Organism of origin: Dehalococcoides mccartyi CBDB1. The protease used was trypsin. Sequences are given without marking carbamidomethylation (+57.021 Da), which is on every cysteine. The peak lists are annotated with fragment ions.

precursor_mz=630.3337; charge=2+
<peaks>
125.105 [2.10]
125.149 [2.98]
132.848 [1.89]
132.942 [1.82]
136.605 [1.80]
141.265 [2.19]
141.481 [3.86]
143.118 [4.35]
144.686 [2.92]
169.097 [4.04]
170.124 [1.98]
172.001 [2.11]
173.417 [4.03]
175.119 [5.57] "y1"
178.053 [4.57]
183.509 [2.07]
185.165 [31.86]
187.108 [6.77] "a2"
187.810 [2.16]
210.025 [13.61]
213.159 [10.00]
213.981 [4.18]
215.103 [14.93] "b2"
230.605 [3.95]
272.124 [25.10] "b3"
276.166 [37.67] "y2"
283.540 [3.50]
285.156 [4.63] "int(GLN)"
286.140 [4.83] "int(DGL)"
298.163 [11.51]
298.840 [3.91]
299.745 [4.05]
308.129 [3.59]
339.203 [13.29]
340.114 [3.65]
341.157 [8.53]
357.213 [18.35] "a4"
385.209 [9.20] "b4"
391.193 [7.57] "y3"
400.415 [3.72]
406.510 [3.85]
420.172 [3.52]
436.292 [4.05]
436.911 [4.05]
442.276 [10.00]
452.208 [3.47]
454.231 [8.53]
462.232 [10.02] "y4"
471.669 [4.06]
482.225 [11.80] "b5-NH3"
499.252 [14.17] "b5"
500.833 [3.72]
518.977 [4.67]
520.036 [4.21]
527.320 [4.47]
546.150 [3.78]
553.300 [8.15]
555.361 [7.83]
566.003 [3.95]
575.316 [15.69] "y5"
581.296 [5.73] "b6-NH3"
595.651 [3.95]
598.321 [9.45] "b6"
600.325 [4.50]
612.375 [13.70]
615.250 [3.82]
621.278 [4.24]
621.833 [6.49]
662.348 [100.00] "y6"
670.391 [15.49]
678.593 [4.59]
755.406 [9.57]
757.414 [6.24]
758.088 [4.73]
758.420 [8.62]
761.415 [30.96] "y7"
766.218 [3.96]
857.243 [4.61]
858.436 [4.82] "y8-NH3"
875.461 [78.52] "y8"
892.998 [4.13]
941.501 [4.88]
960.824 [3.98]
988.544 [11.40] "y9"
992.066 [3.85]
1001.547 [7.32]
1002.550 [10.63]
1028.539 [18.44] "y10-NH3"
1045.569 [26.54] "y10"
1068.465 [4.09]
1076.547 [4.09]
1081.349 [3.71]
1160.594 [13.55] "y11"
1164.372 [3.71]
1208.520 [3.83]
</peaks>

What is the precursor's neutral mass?
Take the m/z, subtract 1.00728, multiply what remains by 2, and you get 1258.653 Da.

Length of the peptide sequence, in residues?
Peptide length = 12 residues.

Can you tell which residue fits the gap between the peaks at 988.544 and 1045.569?
The gap amounts to 57.025; the matching residue is glycine (G) at residue mass 57.021.

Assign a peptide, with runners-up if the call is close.
VDGLNVSLADTR
ID confidence: 99%